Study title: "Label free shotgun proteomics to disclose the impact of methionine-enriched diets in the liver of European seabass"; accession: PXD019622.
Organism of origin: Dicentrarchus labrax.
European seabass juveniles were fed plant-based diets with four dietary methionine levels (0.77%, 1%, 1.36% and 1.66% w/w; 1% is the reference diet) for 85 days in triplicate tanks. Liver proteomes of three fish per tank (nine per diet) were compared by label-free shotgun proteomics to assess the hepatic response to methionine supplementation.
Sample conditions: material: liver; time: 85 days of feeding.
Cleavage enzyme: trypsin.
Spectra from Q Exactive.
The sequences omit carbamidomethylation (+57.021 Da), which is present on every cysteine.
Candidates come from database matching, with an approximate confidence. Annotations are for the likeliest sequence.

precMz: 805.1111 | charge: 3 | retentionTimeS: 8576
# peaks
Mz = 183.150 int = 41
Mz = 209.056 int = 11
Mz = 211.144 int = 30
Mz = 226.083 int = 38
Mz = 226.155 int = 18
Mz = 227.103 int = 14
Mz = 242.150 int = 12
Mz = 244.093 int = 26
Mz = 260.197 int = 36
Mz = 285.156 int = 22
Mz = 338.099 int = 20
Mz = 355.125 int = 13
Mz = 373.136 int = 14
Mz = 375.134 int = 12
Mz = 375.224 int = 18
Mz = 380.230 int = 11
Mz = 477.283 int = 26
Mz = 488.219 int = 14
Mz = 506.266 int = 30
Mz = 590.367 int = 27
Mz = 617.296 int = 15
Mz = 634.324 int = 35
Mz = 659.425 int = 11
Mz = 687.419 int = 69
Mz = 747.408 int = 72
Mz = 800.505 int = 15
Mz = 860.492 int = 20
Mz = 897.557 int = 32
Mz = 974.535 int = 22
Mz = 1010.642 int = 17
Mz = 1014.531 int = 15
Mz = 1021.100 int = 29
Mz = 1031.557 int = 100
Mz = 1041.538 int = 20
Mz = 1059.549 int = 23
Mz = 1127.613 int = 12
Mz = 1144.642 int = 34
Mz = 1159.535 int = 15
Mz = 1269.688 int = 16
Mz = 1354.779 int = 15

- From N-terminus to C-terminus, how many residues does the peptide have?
  Its length is 22 residues.

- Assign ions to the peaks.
  y2 (260.20); y3 (375.22); y4 (506.27); y5 (634.32); y6 (747.41); y7 (860.49); y8 (974.54); y9 (1031.56); y10 (1144.64); y12 (1354.78); y19++ (1021.10); b2 (244.09); b3 (373.14); b10 (1059.55); b12 (1269.69); y5-NH3 (617.30); y9-NH3 (1014.53); y10-NH3 (1127.61); b2-H2O (226.08); b3-H2O (355.13); b10-H2O (1041.54); internal PL-CO (183.15); internal PL (211.14); internal PK (226.16); internal EP (227.10); internal LQ (242.15); internal LGN (285.16); internal QMD (375.13); internal PGPK (380.23); internal PPGPK (477.28); internal LQMD (488.22); internal PGPKPL (590.37)

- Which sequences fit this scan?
  ENEPPGPKPLPLLGNLLQMDLK
Match confidence: 99%

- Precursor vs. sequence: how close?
  Theory gives m/z 805.1102; the error is then +1.2 ppm.

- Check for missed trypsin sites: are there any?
  No.

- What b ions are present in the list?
  b2, b3, b10 and b12.